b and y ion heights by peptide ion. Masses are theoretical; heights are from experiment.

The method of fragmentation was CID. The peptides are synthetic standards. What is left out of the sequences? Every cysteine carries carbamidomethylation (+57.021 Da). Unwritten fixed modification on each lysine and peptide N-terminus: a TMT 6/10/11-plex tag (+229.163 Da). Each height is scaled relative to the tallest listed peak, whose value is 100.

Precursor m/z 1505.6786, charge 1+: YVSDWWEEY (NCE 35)
(492.302,10) [b2]
(579.334,6) [b3]
(694.361,100) [b4]
(880.440,48) [b5]
(1066.520,46) [b6]
(1195.562,69) [b7]
(1324.605,90) [b8]

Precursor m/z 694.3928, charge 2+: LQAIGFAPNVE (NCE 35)
(458.225,67) [y4]
(529.262,40) [y5]
(542.350,4) [b3]
(655.434,20) [b4]
(676.330,4) [y6]
(712.456,2) [b5]
(733.352,13) [y7]
(846.436,2) [y8]
(859.524,51) [b6]
(930.561,100) [b7]
(1141.657,4) [b9]

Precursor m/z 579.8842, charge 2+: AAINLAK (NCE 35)
(301.207,46) [b1]
(372.244,77) [b2]
(376.276,70) [y1]
(394.266,1) [y5++]
(429.784,3) [y6++]
(447.313,74) [y2]
(485.328,78) [b3]
(560.397,37) [y3]
(599.371,42) [b4]
(674.440,100) [y4]
(712.456,46) [b5]
(783.493,43) [b6]
(787.524,54) [y5]
(858.561,61) [y6]

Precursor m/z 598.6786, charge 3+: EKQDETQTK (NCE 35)
(303.195,13) [y3++]
(359.213,6) [b1]
(376.276,13) [y1]
(422.768,1) [b3++]
(475.753,3) [y6++]
(477.323,14) [y2]
(480.282,100) [b4++]
(539.783,5) [y7++]
(544.803,55) [b5++]
(605.382,3) [y3]
(659.356,18) [b7++]
(706.430,10) [y4]
(709.880,7) [b8++]
(718.411,16) [y8++]
(835.472,41) [y5]
(844.529,1) [b3]
(950.499,2) [y6]
(1088.599,1) [b5]

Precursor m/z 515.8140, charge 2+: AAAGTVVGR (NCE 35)
(175.119,49) [y1]
(232.140,17) [y2]
(266.166,2) [y5++]
(294.677,5) [y6++]
(301.207,54) [b1]
(330.195,2) [y7++]
(331.209,15) [y3]
(372.244,56) [b2]
(430.277,24) [y4]
(443.282,44) [b3]
(500.303,76) [b4]
(531.325,7) [y5]
(588.346,41) [y6]
(601.351,54) [b5]
(659.383,49) [y7]
(700.419,100) [b6]
(730.421,88) [y8]
(799.488,59) [b7]
(856.509,51) [b8]

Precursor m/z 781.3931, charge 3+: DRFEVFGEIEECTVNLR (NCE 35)
(288.203,3) [y2]
(301.685,4) [y5++]
(345.197,6) [b1]
(389.208,12) [b4++]
(402.246,9) [y3]
(438.742,6) [b5++]
(446.221,1) [y7++]
(501.314,7) [y4]
(510.743,3) [y8++]
(512.277,12) [b6++]
(540.787,10) [b7++]
(567.285,4) [y9++]
(602.362,22) [y5]
(605.309,100) [b8++]
(648.367,9) [b3]
(661.851,48) [b9++]
(726.372,78) [b10++]
(733.851,3) [y12++]
(762.393,77) [y6]
(790.893,14) [b11++]
(847.906,10) [y14++]
(870.909,16) [b12++]
(876.478,16) [b5]
(891.435,39) [y7]
(921.441,10) [y15++]
(970.967,9) [b14++]
(999.491,25) [y16++]
(1020.478,39) [y8]
(1023.546,4) [b6]
(1027.988,10) [b15++]
(1080.568,7) [b7]
(1084.530,13) [b16++]
(1133.562,14) [y9]
(1209.610,16) [b8]
(1262.604,3) [y10]
(1319.626,6) [y11]
(1322.694,4) [b9]
(1451.737,1) [b10]
(1466.694,3) [y12]

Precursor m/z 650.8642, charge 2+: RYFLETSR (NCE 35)
(246.624,2) [y4++]
(262.151,7) [y2]
(303.166,3) [y5++]
(363.199,78) [y3]
(376.701,3) [y6++]
(386.271,29) [b1]
(405.247,7) [b4++]
(458.232,9) [y7++]
(469.768,33) [b5++]
(492.241,12) [y4]
(520.292,17) [b6++]
(549.335,17) [b2]
(563.808,64) [b7++]
(605.325,22) [y5]
(696.403,12) [b3]
(752.394,28) [y6]
(809.487,21) [b4]
(915.457,88) [y7]
(938.530,100) [b5]
(1039.577,10) [b6]
(1126.609,72) [b7]

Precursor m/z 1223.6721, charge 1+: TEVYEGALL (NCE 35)
(460.260,8) [b2]
(559.329,16) [b3]
(722.392,19) [b4]
(851.435,39) [b5]
(908.456,26) [b6]
(979.493,88) [b7]
(1092.578,100) [b8]